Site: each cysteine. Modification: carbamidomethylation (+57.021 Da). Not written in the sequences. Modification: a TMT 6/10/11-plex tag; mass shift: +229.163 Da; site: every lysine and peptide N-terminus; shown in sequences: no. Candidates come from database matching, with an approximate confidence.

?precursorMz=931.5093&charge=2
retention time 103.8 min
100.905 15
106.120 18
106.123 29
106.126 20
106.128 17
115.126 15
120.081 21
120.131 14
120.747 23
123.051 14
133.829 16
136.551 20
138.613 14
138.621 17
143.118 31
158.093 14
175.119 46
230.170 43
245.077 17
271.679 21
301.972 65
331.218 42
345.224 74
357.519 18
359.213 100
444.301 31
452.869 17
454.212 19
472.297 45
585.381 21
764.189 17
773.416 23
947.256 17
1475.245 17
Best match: EIIFEIDEALDGIR
Posterior probability: 0.90
Close rivals: none found
Formula: C81[13C]4H137N18[15N]O27; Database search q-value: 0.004; Source protein: Asparagine synthetase [glutamine-hydrolyzing] (AsnS, Q7KTW9); Protein positions: 302-315; Protein's organism: Drosophila melanogaster; Order not fixed by the main ion series: F4-D7, E8-D11, G12-I13
Annotated peaks: 175.119 is y1 +R, 345.224 is y3 +GI, 773.416 is y7, 359.213 is b1 +E, 472.297 is b2 +I, 585.381 is b3 +I, 158.093 is y1-NH3, 331.218 is a1, 444.301 is a2, 245.077 is DE internal, 120.081 is F immonium, 230.170 is tag ion

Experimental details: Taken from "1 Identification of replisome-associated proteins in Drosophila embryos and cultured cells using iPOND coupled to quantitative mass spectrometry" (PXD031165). Origin (species): Drosophila melanogaster. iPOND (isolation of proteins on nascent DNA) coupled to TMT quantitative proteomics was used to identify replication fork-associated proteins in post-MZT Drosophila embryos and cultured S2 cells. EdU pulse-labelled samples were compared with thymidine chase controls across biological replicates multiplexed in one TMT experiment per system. Conditions of this sample: material: whole embryos; time: 3-5 h after egg laying (post-MZT); extract: iPOND streptavidin pull-down of EdU-labelled nascent chromatin; multiplexed conditions: EdU pulse and thymidine chase replicates. Digested with trypsin. Fragmentation method: HCD.